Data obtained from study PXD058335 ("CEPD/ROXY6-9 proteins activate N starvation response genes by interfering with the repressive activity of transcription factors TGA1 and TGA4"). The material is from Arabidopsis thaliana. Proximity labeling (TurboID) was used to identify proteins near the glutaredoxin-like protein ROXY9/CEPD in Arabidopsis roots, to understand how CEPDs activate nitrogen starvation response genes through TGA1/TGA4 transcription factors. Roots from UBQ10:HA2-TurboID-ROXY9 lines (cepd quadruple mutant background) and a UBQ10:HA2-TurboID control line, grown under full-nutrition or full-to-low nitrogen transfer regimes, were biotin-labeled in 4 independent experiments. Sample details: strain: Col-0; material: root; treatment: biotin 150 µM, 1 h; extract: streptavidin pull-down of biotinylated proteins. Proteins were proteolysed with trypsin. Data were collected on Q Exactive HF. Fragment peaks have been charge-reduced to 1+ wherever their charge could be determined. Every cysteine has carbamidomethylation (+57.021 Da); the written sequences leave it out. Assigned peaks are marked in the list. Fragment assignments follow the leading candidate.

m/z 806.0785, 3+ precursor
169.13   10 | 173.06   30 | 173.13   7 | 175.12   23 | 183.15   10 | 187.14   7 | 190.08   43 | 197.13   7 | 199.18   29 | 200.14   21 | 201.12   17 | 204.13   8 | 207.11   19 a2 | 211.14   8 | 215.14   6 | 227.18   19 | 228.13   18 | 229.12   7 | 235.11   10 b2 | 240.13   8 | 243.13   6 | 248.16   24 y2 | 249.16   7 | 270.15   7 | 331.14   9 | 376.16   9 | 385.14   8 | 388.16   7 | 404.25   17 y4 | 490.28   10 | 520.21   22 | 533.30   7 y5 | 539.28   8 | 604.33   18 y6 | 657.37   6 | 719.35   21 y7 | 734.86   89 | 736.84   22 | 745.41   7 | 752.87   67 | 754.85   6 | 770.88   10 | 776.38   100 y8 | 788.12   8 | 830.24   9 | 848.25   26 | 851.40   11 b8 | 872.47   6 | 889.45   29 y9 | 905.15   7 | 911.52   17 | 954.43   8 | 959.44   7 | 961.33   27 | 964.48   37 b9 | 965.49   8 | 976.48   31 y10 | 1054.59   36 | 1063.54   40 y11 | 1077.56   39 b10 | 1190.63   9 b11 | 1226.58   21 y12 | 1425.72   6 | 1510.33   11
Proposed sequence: YAMDLSGLLLLYSSLGDAEGVTK (confident)
Modifications: none; Formula: C108H174N24O36S; Precursor mass error: -4.4 ppm; Explained intensity: 37%; Order taken from the database: Y1-A2, M3-L8, G20-V21, T22-K23